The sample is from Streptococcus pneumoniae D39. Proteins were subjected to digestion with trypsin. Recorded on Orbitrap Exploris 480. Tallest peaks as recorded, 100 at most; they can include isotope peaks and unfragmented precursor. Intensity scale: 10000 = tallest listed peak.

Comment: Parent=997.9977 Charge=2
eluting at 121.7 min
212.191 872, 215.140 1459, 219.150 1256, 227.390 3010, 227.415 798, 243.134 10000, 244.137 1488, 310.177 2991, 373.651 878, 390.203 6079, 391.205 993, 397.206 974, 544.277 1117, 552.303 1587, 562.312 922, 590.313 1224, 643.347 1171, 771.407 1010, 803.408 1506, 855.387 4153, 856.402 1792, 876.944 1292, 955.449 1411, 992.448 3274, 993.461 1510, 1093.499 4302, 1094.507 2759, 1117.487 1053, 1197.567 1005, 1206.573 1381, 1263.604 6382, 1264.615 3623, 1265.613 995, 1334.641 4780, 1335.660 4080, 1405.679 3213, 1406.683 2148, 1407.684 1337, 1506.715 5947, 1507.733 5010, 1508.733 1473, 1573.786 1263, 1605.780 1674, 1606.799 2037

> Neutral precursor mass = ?
The value is 1993.981 Da, the product of (m/z − 1.00728) and 2.

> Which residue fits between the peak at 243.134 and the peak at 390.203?
The two peaks differ by 147.069; this matches phenylalanine (F), residue mass 147.068.

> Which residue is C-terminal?
It is lysine (K).

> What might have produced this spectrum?
LEFVTAAGITHGMDELYK, 0.99

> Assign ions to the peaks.
- y2, 310.177
- y4, 552.303
- y7, 855.387
- y8, 992.448
- y9, 1093.499
- y10, 1206.573
- y11, 1263.604
- y12, 1334.641
- y13, 1405.679
- y14, 1506.715
- y15, 1605.780
- y15++, 803.408
- y16++, 876.944
- b2, 243.134
- b3, 390.203
- b5, 590.313
- b6-H2O, 643.347
- b8-H2O, 771.407
- a2, 215.140
- b2 iso1, 244.137
- b3 iso1, 391.205
- y8 iso1, 993.461
- y9 iso1, 1094.507
- y11 iso1, 1264.615
- y11 iso2, 1265.613
- y13 iso1, 1406.683
- y13 iso2, 1407.684